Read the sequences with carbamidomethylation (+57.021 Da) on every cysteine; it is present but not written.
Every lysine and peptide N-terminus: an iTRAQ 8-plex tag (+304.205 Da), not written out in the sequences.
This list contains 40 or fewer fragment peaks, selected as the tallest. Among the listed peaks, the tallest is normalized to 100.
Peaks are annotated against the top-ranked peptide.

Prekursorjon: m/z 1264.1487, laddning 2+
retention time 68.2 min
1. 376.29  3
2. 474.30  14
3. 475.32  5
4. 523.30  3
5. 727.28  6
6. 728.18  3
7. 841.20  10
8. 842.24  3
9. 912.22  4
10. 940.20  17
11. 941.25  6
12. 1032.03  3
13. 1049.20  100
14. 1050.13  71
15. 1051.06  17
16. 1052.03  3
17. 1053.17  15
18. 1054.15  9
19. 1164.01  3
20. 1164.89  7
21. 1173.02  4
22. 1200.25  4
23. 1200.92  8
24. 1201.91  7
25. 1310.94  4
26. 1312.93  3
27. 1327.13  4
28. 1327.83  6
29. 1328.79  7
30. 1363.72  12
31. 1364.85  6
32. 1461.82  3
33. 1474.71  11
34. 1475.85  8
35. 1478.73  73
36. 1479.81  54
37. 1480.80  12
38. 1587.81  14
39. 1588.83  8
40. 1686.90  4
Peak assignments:
ion	m/z
y4	474.30
y9	1049.20
y11	1327.83
y12	1474.71
y13	1587.81
y14	1686.90
b1	376.29
b2	523.30
b4	727.28
b5	841.20
b6	940.20
b8	1200.92
b9	1363.72
b10	1478.73
b10-NH3	1461.82
y4 isotope	475.32
b4 isotope	728.18
b5 isotope	842.24
b6 isotope	941.25
y9 isotope	1050.13
b8 isotope	1201.91
b9 isotope	1364.85
y12 isotope	1475.85
b10 isotope	1479.81
y13 isotope	1588.83
Top candidate: AFGFNVLFYDPYLSDGIER
Est. probability: 90%
Chemical formula: C113[13C]7H171N26[15N]O33
Bonds covered: 10 of 18
From protein: C-terminal-binding protein 1 (Ctbp1, Q9Z2F5)
Observed mass: 2526.283 Da
Order not fixed by the main ion series: G3-F4, P11-D15, G16-R19

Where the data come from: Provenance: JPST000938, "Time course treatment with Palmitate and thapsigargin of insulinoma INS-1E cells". Origin (species): Rattus rattus. Sample details: material: INS-1E insulinoma cells; strain: INS-1E. The enzyme used for digestion was trypsin. Instrument and fragmentation method: LTQ Orbitrap Velos, CID. Expect fragment mass errors of up to 0.5 m/z.